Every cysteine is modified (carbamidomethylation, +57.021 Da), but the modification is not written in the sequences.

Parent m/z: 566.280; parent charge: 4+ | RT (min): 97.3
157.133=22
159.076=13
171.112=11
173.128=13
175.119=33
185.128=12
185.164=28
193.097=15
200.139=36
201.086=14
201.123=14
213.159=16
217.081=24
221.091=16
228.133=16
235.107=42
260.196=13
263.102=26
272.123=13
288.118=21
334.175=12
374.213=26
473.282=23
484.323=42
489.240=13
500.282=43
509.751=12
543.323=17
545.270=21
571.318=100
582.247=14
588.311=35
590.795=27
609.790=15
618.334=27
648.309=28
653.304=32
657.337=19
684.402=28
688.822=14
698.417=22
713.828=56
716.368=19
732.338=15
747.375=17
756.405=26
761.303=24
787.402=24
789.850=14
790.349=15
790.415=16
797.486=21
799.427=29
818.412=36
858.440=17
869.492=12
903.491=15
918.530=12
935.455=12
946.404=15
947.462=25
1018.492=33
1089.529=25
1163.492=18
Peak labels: y4 = 618.334, y5 = 747.375, y6 = 818.412, y7 = 947.462, y8 = 1018.492, y8++ = 509.751, y9 = 1089.529, y9++ = 545.270, y10++ = 609.790, y11++ = 653.304, y12++ = 688.822, y13++ = 732.338, y14++ = 789.850, b4 = 500.282, b5 = 571.318, b6 = 684.402, b7 = 799.427, a5 = 543.323, int EAA = 272.123, int ASE = 288.118, y14++ 13C = 790.349
Proposed sequence: TRLEALDSASEAAEAEWREK [99%]
Mods: none; Molecular formula: C95H152N28O36; Explained intensity: 38%; Bonds covered: 13 of 19; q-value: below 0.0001; Source protein: Clathrin light chain (CLTB, A0A671URV8)

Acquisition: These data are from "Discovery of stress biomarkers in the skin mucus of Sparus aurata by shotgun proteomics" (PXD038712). Sample from Sparus aurata. Sample details: material: skin mucus; treatment: hypoxia. The protease here was trypsin. The experiment used Q Exactive as its mass spectrometer.